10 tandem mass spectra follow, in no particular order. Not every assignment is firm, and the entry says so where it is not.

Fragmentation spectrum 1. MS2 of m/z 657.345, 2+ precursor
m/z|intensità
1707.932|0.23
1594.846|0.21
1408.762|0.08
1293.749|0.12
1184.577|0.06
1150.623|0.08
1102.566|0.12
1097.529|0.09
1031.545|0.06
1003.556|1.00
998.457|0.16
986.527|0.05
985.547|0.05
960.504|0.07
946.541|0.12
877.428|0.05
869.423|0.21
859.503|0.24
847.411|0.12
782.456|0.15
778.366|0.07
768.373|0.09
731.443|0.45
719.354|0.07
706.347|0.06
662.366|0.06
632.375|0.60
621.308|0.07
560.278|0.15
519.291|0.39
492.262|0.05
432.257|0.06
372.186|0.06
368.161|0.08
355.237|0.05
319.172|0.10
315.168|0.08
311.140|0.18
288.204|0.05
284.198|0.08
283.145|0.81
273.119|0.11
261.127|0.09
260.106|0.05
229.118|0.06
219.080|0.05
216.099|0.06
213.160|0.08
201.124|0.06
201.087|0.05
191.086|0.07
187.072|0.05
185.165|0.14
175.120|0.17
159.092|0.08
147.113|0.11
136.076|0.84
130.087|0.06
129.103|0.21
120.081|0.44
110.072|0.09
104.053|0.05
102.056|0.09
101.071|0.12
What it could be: {"YFGSQVISLSGR": "99%"}
Identified fragments: 101.071 immonium Q, 120.081 immonium F, 136.076 immonium Y, 175.120 y1, 185.165 internal-VI-CO, 201.124 internal-IS, 213.160 internal-VI, 216.099 internal-SQ, 273.119 internal-GSQ, 283.145 a2, 311.140 b2, 315.168 internal-SQV, 319.172 y3, 368.161 b3, 372.186 internal-GSQV, 432.257 y4, 519.291 y5, 632.375 y6, 731.443 y7, 859.503 y8, 946.541 y9, 985.547 y10-H2O, 986.527 y10-NH3, 1003.556 y10, 1150.623 y11

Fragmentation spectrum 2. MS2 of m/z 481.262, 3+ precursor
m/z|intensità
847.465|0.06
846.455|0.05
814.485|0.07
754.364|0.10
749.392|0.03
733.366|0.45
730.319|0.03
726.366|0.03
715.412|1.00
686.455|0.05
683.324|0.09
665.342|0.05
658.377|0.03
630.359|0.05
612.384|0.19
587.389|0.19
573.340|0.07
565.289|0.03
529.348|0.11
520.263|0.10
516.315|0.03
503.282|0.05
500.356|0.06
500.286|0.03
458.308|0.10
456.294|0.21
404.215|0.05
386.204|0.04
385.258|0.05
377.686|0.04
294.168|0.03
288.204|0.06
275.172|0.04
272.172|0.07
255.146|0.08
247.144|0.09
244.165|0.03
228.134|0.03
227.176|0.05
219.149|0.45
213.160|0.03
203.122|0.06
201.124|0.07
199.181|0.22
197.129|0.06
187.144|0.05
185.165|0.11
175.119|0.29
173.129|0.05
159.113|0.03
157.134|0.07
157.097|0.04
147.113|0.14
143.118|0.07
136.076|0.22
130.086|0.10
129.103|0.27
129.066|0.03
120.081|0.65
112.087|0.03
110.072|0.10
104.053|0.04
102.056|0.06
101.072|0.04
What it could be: {"NTHEFTVGVALPR isolated at M+1": "90%"}
Identified fragments: 102.056 immonium E, 110.072 immonium H, 112.087 immonium R-NH3, 120.081 immonium F, 175.119 y1, 228.134 internal-GVA, 255.146 y2-NH3, 272.172 y2, 385.258 y3, 456.294 y4, 612.384 y6, 730.319 b6

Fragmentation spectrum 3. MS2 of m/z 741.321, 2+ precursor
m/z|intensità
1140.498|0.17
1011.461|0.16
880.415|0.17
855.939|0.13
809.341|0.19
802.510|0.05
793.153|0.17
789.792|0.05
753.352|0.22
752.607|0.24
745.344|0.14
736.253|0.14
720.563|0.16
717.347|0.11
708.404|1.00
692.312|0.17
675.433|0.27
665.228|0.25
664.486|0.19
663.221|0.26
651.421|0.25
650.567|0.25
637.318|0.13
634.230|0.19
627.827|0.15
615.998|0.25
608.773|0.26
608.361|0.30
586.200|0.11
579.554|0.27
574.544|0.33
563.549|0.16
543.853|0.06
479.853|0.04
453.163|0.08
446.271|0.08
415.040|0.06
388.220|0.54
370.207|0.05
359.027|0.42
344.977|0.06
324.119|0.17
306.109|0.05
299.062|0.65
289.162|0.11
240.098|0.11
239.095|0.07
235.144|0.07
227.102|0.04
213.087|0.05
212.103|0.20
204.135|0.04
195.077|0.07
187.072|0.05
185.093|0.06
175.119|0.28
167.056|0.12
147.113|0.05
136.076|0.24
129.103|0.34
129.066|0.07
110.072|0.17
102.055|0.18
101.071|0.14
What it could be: {"NPEEMYSNQPSGK isolated at M+1": "99%"}
Identified fragments: 101.071 immonium Q, 102.055 immonium E, 129.103 y1-H2O, 136.076 immonium Y, 147.113 y1, 195.077 b2-NH3, 204.135 y2, 212.103 b2, 324.119 b3-NH3, 370.207 y4-H2O, 388.220 y4, 453.163 b4-NH3, 717.347 y7, 880.415 y8, 1011.461 y9, 1140.498 y10

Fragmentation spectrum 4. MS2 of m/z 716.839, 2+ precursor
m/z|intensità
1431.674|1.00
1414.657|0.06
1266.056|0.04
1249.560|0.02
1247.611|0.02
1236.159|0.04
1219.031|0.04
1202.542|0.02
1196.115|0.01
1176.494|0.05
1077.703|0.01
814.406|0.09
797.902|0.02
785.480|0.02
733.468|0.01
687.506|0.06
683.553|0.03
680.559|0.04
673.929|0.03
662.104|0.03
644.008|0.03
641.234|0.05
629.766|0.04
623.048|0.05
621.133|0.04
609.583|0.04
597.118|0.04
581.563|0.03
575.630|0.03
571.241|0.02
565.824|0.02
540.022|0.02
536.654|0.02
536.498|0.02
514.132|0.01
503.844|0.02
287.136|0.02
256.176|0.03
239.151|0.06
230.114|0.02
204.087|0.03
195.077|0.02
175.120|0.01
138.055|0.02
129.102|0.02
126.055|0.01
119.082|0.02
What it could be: unknown

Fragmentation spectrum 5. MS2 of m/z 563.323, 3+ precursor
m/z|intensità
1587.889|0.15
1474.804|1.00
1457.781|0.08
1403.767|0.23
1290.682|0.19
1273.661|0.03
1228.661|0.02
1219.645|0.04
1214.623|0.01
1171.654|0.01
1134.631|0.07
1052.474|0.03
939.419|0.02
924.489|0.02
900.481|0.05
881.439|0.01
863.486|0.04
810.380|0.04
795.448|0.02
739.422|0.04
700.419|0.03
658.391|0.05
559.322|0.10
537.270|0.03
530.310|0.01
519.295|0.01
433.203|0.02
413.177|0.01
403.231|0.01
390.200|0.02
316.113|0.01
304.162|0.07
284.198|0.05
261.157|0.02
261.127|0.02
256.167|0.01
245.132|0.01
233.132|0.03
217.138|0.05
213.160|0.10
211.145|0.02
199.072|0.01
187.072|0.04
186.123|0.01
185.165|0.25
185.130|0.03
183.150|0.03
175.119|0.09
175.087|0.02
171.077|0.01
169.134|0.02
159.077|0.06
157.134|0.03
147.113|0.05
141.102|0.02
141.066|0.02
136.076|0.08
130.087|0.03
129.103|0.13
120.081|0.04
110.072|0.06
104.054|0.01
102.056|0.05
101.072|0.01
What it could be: {"VIALAYRPLKEEER isolated at M+1": "99%"}
Identified fragments: 102.056 immonium E, 136.076 immonium Y, 157.134 internal-IA-CO, 175.119 y1, 183.150 internal-PL-CO, 185.130 internal-IA, 185.165 a2, 211.145 internal-PL, 213.160 b2, 256.167 internal-ALA, 284.198 b3, 304.162 y2, 433.203 y3, 530.310 internal-YRPL, 900.481 y7, 1219.645 y9, 1273.661 y10-NH3, 1290.682 y10, 1403.767 y11, 1457.781 y12-NH3, 1474.804 y12, 1587.889 y13

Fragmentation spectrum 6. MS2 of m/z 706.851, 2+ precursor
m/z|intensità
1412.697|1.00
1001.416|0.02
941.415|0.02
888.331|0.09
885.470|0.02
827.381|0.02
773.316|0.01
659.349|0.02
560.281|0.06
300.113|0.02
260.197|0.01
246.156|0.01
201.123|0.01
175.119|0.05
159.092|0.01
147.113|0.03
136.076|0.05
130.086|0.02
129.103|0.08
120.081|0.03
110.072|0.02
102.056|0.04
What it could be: {"C[+39.9949]RVEAVENPSLR": "40%"}
Identified fragments: 102.056 immonium E, 175.119 y1, 300.113 b2, 827.381 b7, 885.470 y8, 941.415 b8, 1412.697 precursor

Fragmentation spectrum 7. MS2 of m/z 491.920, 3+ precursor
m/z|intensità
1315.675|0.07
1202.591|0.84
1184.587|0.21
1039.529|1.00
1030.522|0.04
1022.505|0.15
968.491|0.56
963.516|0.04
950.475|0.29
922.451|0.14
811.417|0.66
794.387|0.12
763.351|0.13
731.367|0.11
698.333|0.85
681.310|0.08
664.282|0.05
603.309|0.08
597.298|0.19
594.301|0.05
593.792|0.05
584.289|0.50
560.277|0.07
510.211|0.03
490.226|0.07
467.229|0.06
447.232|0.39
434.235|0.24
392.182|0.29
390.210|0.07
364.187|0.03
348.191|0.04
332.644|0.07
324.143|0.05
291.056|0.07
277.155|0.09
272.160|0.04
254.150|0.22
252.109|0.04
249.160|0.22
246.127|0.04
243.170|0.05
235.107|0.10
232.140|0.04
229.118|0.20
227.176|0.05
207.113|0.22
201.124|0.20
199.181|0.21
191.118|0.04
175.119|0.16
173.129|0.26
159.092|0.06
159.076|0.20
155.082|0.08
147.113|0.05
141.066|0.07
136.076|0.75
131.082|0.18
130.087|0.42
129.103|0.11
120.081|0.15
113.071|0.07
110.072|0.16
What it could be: {"GEWHPGVLYGTTR isolated at M+1": "60%"}
Identified fragments: 110.072 immonium H, 136.076 immonium Y, 159.076 a2, 159.092 immonium W, 175.119 y1, 332.644 b6++, 434.235 y4, 510.211 b4, 597.298 y5, 664.282 b6, 763.351 b7, 963.516 y9

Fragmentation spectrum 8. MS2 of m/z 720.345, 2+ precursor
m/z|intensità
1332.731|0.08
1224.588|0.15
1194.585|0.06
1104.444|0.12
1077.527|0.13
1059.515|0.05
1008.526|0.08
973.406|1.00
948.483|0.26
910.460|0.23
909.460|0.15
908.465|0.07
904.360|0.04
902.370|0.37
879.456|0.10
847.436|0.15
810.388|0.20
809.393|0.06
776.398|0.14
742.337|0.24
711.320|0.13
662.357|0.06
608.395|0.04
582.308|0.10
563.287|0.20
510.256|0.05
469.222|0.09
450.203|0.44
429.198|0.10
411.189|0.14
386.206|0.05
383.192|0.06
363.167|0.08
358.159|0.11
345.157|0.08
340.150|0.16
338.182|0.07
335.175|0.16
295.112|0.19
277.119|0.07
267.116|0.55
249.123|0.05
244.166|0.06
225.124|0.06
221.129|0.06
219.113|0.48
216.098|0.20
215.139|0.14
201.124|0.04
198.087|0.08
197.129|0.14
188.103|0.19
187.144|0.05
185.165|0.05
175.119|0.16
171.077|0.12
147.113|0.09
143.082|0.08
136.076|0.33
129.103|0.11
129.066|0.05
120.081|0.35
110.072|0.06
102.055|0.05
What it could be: {"NTFETANVIN[+0.9840]GMK": "99%"}
Identified fragments: 102.055 immonium E, 120.081 immonium F, 129.103 y1-H2O, 147.113 y1, 188.103 a2, 198.087 b2-H2O, 216.098 b2, 335.175 y3, 345.157 b3-H2O, 363.167 b3, 386.206 internal-TANV, 450.203 y4, 563.287 y5, 662.357 y6, 776.398 y7, 847.436 y8, 948.483 y9, 1059.515 y10-H2O, 1077.527 y10, 1224.588 y11

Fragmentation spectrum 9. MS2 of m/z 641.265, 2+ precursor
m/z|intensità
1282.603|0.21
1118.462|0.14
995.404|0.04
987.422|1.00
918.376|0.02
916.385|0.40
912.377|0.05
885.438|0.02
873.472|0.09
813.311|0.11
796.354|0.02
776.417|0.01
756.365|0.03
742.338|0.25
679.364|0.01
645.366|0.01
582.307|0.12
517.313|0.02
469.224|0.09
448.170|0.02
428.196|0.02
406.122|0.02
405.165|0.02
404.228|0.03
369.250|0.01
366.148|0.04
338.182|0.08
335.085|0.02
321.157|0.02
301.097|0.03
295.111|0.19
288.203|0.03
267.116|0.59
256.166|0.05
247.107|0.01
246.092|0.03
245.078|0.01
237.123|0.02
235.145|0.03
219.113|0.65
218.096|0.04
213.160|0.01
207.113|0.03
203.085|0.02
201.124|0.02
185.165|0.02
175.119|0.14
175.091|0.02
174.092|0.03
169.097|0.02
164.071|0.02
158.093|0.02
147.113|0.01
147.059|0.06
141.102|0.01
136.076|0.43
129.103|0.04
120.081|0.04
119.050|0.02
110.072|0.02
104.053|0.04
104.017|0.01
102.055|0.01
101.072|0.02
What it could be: {"YMAC[+71.0371]C[+57.0215]LMYR": "90%"}
Identified fragments: 104.053 immonium M, 136.076 immonium Y, 158.093 y1-NH3, 175.091 internal-MA-CO, 175.119 y1, 203.085 internal-MA, 218.096 internal-AC[+71.0371]-CO, 246.092 internal-AC[+71.0371], 267.116 a2, 295.111 b2, 321.157 y2-NH3, 335.085 internal-C[+71.0371]C[+57.0215], 338.182 y2, 366.148 b3, 405.165 internal-C[+57.0215]LM, 406.122 internal-AC[+71.0371]C[+57.0215], 448.170 internal-C[+71.0371]C[+57.0215]L, 469.224 y3, 582.307 y4, 742.338 y5, 813.311 b6, 916.385 y6, 987.422 y7, 1118.462 y8

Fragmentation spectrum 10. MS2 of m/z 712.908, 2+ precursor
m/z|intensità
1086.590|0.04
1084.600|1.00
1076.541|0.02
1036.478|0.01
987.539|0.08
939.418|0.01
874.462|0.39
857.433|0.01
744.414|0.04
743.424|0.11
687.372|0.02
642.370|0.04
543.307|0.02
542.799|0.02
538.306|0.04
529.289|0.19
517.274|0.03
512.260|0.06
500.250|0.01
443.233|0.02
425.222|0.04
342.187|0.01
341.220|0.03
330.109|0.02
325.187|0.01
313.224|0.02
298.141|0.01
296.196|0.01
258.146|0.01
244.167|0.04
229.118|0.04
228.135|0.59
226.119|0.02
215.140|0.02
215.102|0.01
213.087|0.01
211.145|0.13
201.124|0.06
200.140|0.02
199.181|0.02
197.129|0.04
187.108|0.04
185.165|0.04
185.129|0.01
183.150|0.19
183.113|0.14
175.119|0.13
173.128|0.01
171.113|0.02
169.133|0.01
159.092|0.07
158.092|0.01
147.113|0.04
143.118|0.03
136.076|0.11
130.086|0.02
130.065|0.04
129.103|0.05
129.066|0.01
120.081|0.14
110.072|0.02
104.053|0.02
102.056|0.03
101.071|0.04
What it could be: {"GAVLPIMTIPWAR": "99%"}
Identified fragments: 101.071 a2, 104.053 immonium M, 129.066 b2, 143.118 internal-AV-CO, 158.092 y1-NH3, 159.092 immonium W, 171.113 internal-AV, 175.119 y1, 183.150 internal-LP-CO, 197.129 internal-TI-H2O, 200.140 a3, 211.145 internal-LP, 215.140 internal-TI, 228.135 b3, 313.224 a4, 341.220 b4, 342.187 internal-PIM, 443.233 internal-PIMT, 512.260 y4-NH3, 529.289 y4, 542.799 y9++, 642.370 y5, 743.424 y6, 857.433 y7-NH3, 874.462 y7, 987.539 y8, 1084.600 y9

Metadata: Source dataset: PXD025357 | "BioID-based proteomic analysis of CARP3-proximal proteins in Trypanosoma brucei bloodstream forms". The sample was sourced from Trypanosoma brucei. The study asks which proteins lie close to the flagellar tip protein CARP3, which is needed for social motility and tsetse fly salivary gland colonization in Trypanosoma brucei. The protease used was trypsin. The instrument was Q Exactive. Multiply charged fragments may be listed at their singly charged m/z, since the data were charge-deconvoluted.